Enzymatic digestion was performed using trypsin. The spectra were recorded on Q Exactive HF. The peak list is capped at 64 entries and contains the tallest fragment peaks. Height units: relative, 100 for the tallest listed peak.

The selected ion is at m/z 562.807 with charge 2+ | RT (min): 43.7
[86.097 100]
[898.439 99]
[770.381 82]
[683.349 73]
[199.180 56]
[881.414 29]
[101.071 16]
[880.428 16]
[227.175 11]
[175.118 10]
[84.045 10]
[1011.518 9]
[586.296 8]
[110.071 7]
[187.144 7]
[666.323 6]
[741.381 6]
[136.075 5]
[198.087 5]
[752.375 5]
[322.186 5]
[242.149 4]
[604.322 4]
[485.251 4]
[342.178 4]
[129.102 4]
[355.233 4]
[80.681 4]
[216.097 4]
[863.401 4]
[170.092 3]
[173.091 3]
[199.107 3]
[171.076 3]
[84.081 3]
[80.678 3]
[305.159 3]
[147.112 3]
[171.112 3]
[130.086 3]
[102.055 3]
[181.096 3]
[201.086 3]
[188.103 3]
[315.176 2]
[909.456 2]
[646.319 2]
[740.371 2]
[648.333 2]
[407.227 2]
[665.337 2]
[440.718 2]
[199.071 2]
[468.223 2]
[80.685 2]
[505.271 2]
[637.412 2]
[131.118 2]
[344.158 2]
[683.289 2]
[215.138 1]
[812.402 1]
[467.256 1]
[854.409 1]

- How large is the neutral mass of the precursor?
  The expression (m/z − 1.00728) × 2 evaluates to 1123.599 Da.

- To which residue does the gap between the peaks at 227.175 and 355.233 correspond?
  A gap of 128.058 fits glutamine (Q), residue mass 128.059.

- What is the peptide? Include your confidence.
  IIQSPTYFR [99%]

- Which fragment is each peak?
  {"84.045": "immonium Q-NH3", "86.097": "immonium L/I", "101.071": "immonium Q", "136.075": "immonium Y", "171.112": "int PT-CO", "175.118": "y1", "181.096": "int PT-H2O", "188.103": "int QS-CO", "198.087": "int QS-H2O", "199.107": "int PT", "199.180": "a2", "216.097": "int QS", "227.175": "b2", "242.149": "int IQ", "305.159": "y2-NH3", "322.186": "y2", "342.178": "y5++", "355.233": "b3", "440.718": "y7-H2O++", "468.223": "y3-NH3", "485.251": "y3", "586.296": "y4", "665.337": "y5-H2O", "666.323": "y5-NH3", "683.349": "y5", "752.375": "y6-H2O", "770.381": "y6", "880.428": "y7-H2O", "881.414": "y7-NH3", "898.439": "y7", "1011.518": "y8"}

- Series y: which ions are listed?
  y1, y2, y3, y4, y5, y6, y7 and y8.

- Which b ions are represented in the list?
  b2 and b3.